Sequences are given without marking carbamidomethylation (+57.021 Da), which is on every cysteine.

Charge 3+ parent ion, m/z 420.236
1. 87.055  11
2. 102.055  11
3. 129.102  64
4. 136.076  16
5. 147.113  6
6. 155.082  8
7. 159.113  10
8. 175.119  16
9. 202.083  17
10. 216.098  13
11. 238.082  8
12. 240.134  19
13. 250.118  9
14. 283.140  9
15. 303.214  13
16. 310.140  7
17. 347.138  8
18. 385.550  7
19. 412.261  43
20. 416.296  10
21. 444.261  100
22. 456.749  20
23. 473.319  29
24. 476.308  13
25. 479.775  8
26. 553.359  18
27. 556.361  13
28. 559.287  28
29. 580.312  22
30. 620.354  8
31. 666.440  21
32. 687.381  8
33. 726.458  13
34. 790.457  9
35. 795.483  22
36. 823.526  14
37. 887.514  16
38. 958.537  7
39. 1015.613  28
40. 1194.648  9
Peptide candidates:
1. VSNYELHIRK	99%
PTMs: none | Calculated monoisotopic mass: 1257.6830 Da | Matched intensity: 35% | Bond coverage: 8 of 9 | Protein: Aspartate--tRNA ligase, cytoplasmic (SMACR_00193, A0A8S9A0Y6) | Position in protein: 189-198 | Protein's organism: Sordaria macrospora | Precursor neutral mass: 1257.686 Da
Peak annotations:
ion	m/z
y1-18	129.10
y6	795.48
y9^2	580.31
y5	666.44
y4	553.36
Y immonium	136.08
y2	303.21
N immonium	87.06
E immonium	102.06
y3	416.30
a2	159.11
b3-18	283.14
y7^2	479.78
y7	958.54
y1	147.11
Probably co-isolated: NEKPGLM(ox)GLKR, 3+, precursor 420.24. Ions: y1 175.12, y4 473.32, y5 620.35, y7 790.46, y8 887.51, y9 1015.61

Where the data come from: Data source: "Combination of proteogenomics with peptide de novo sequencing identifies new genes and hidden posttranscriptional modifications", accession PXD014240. Sampled organism(s): Sordaria macrospora. Experimental condition: strain: R19027 (wild type); genotype: wild type; genome: PRJNA391581; material: mycelium; time: 7 days; medium: BMM liquid medium; method: trypsin digestion, pH 8. Digested with trypsin.